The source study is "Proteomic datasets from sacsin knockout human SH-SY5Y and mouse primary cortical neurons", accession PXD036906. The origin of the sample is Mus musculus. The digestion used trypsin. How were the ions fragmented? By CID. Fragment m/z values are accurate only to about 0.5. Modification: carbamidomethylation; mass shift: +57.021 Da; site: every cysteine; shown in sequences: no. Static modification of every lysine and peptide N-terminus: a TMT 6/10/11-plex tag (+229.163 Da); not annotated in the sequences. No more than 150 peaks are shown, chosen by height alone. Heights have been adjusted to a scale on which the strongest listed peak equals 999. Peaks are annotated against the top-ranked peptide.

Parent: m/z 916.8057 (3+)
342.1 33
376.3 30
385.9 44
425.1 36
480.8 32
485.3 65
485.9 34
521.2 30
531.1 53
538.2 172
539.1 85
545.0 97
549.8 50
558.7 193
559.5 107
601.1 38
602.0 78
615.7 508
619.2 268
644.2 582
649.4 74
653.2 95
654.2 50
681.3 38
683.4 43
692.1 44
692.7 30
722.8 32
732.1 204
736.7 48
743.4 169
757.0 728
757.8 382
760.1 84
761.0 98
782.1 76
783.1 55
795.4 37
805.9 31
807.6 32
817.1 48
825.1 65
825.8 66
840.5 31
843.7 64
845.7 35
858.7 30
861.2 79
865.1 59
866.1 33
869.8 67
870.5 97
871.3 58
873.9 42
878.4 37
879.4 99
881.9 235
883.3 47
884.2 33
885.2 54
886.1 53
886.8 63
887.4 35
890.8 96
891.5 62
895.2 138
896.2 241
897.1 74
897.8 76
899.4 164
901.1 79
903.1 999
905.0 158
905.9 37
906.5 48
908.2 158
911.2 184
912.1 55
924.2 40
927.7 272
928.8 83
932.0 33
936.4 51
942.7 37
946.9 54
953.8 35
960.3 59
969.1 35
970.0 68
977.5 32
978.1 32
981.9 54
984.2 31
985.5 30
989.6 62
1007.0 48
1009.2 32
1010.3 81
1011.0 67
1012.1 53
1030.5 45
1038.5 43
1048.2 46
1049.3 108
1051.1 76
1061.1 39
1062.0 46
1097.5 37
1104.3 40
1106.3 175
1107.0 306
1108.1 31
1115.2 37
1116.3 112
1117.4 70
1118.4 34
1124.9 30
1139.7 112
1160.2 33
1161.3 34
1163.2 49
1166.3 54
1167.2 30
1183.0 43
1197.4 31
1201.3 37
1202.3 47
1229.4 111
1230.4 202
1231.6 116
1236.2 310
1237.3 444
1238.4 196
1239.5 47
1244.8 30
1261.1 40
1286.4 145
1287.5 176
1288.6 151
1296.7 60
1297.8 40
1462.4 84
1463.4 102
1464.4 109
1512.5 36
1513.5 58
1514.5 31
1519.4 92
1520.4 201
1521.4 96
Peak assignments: 425.1 [y3 +YSR], 538.2 [y4 +L], 653.2 [y5 +D], 1139.7 [y9], 732.1 [y12^2 +PEP], 890.8 [y15^2 +FLG], 558.7 [b8^2], 615.7 [b9^2 +L], 644.2 [b10^2 +G], 757.0 [b12^2 +PE], 927.7 [b15^2 +PED], 1106.3 [b18^2 +LED], 1287.5 [b21^2 +LYS], 1010.3 [y8 or y18-H2O^2], 911.2 [p-H2O^3], 654.2 [y5 iso1]
Proposed peptides: {"RPQTGLSFLGPEPEDLEDLYSR": "99%"}
Cleavages seen: 11 of 21 | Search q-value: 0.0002